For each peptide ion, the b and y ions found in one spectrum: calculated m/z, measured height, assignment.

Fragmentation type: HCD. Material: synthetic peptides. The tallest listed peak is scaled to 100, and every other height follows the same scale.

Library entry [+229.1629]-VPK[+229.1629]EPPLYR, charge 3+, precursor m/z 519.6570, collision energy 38
175.119 73 y1
323.190 3 y5++
329.239 75 b1
338.182 5 y2
392.278 20 b3++
451.266 1 y3
456.800 90 b4++
505.326 31 b5++
548.319 5 y4
553.852 5 b6++
566.340 3 y7++
610.394 26 b7++
614.866 100 y8++
645.372 46 y5
691.926 7 b8++
774.414 3 y6
912.592 2 b4
1228.725 2 y8

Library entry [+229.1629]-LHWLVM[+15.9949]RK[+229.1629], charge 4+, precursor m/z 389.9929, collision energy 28
240.660 19 b2++
333.700 18 b3++
340.210 2 y3++
343.254 29 b1
359.886 4 y6+++
376.276 2 y1
389.744 29 y4++
390.242 100 b4++
405.573 2 y7+++
439.776 2 b5++
446.286 40 y5++
480.313 49 b2
539.326 22 y6++
666.393 2 b3

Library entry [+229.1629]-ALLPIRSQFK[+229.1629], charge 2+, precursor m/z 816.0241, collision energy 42
301.207 76 b1
376.276 57 y1
414.291 100 b2
523.344 16 y2
527.375 74 b3
552.840 7 y7++
624.428 4 b4
651.403 6 y3
737.512 5 b5
738.435 20 y4
893.613 6 b6
1104.673 19 y7
1217.757 4 y8
1330.841 7 y9

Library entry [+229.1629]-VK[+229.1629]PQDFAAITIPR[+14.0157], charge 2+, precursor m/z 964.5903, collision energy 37
189.135 14 y1
286.187 25 y2
329.239 30 b1
399.271 8 y3
500.319 5 y4
587.355 18 b6++
613.403 7 y5
622.874 51 b7++
658.392 100 b8++
686.497 52 b2
714.934 37 b9++
765.458 30 b10++
800.475 26 y12++
822.000 6 b11++
902.546 48 y8
1017.573 6 y9
1026.635 37 b5
1145.631 4 y10
1173.703 5 b6
1242.684 59 y11
1244.740 6 b7
1315.777 10 b8
1428.861 8 b9
1529.909 6 b10
1599.942 13 y12

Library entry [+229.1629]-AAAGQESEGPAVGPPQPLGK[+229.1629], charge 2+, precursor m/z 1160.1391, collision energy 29
301.207 9 b1
372.244 10 b2
376.276 11 y1
433.297 22 y2
443.282 12 b3
500.303 6 b4
546.381 2 y3
628.362 12 b5
643.434 75 y4
645.393 1 y11++
757.404 22 b6
771.493 3 y5
844.436 12 b7
868.545 16 y6
965.598 56 y7
973.479 35 b8
1010.039 1 y19++
1022.620 100 y8
1030.500 25 b9
1121.688 15 y9
1127.553 3 b10
1192.725 3 y10
1198.590 31 b11
1289.778 15 y11
1297.659 76 b12
1346.799 24 y12
1354.680 42 b13
1451.733 3 b14
1475.842 5 y13
1562.874 10 y14
1676.844 19 b16
1691.917 4 y15
1876.997 4 y17
1886.981 4 b18
1944.002 2 b19
1948.034 3 y18

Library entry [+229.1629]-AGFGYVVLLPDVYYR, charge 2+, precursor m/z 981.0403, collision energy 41
175.119 68 y1
301.207 45 b1
338.182 17 y2
358.229 46 b2
501.246 12 y3
505.297 23 b3
562.319 39 b4
600.314 100 y4
715.341 3 y5
725.382 55 b5
812.394 17 y6
824.450 53 b6
923.519 40 b7
925.478 7 y7
1036.603 19 b8
1038.562 8 y8
1137.630 7 y9
1149.687 4 b9
1236.699 4 y10
1456.783 1 y12

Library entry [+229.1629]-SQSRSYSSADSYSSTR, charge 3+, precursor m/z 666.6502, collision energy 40
175.119 44 y1
276.167 7 y2
317.202 9 b1
344.701 18 b4++
363.199 7 y3
388.217 6 b5++
445.261 14 b2
450.231 16 y4
469.748 3 b6++
513.264 4 b7++
532.293 11 b3
556.780 9 b8++
592.299 11 b9++
613.294 11 y5
649.812 100 b10++
688.394 1 b4
693.328 44 b11++
700.326 77 y6
733.829 1 y13++
774.860 13 b12++
777.345 3 y14++
815.353 26 y7
818.376 11 b13++
841.374 3 y15++
861.892 4 b14++
886.390 19 y8
912.416 14 b15++
973.422 24 y9
1060.454 26 y10
1112.553 1 b8
1223.517 10 y11
1298.617 5 b10
1310.550 15 y12
1385.649 3 b11

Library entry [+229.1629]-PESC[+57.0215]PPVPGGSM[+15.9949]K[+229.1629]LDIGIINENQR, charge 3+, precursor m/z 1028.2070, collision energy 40
175.119 29 y1
303.178 8 y2
327.223 2 b1
417.220 22 y3
456.266 44 b2
543.298 36 b3
546.263 4 y4
660.306 13 y5
703.328 100 b4
773.390 14 y6
800.381 18 b5
821.478 7 y12++
886.474 6 y7
897.434 9 b6
943.496 26 y8
996.502 41 b7
1044.059 4 y17++
1056.580 77 y9
1150.576 4 b9
1171.607 18 y10
1207.598 4 b10
1284.691 13 y11